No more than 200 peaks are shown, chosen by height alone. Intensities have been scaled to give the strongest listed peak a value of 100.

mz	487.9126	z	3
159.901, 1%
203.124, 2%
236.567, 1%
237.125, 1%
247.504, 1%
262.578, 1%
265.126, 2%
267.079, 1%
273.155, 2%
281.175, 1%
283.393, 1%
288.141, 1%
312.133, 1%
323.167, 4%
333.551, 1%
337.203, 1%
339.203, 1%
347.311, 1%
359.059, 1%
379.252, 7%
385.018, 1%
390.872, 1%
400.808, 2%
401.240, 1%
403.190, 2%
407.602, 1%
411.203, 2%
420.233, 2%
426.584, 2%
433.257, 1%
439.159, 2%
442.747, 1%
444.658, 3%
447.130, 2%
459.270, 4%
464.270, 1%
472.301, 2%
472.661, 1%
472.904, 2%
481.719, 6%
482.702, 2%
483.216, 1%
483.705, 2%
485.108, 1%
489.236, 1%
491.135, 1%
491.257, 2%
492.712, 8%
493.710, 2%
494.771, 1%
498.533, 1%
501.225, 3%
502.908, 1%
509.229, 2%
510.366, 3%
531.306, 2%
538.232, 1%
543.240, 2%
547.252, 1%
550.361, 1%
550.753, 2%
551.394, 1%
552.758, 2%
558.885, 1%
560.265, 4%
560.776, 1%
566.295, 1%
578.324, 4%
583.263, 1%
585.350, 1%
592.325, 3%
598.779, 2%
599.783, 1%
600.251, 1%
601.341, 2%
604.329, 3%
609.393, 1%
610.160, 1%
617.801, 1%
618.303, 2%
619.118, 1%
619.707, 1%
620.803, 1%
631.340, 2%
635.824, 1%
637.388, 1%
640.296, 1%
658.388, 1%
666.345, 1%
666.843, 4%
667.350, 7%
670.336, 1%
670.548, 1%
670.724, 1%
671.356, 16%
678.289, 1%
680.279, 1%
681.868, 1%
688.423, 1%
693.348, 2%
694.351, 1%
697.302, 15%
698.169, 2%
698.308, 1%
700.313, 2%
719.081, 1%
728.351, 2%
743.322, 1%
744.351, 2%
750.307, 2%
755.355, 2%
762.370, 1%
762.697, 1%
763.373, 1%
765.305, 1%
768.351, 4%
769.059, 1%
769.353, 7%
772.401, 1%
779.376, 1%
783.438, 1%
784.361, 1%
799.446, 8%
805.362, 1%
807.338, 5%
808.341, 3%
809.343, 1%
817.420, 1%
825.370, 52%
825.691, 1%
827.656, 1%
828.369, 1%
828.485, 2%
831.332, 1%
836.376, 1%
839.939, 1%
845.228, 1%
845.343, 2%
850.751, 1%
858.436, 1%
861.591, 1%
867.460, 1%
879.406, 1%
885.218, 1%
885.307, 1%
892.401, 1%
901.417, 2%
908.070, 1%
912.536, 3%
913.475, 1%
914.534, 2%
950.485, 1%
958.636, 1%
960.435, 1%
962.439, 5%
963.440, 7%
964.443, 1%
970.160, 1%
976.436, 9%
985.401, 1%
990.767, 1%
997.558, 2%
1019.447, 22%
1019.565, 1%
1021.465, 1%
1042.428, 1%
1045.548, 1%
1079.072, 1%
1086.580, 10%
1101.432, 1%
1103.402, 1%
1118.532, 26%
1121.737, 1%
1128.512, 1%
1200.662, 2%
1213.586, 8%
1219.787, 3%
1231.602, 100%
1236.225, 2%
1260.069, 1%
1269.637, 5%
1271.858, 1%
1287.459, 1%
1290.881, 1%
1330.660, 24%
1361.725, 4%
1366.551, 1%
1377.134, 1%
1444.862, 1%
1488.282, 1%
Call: MVLVGHGAGGYNMR
Conf.: firm
PTMs: none | Monoisotopic mass: 1460.7017 Da | Error: +9.8 ppm | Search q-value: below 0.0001 | Order not shown by the fragments: Y11-R14
Assigned peaks:
- 1231.602: y12
- 825.370: y8
- 1118.532: y11
- 1330.660: y13
- 1019.447: y10
- 697.302: y6
- 481.719: y9^2+
- 962.439: y9
- 768.351: y7
- 411.203: y12^3+
- 203.124: a2
- 640.296: y5
- 680.279: y6-NH3
- 312.133: y5-NH3^2+
- 583.263: y4
- 698.308: y6 M+1

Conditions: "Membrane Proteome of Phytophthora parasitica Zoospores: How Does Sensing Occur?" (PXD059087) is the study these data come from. The material is from Phytophthora nicotianae. Conditions of this sample: material: zoospore flagella membrane fraction; time: zoospore stage; medium: V8 liquid medium, then 2% water agar for 7 days, zoospores released in water; extract: membrane-enriched (Mem-PER), SDS-PAGE gel band in-gel tryptic digest. The peptides come from proteins digested with trypsin. Note that the instrument was timsTOF Pro.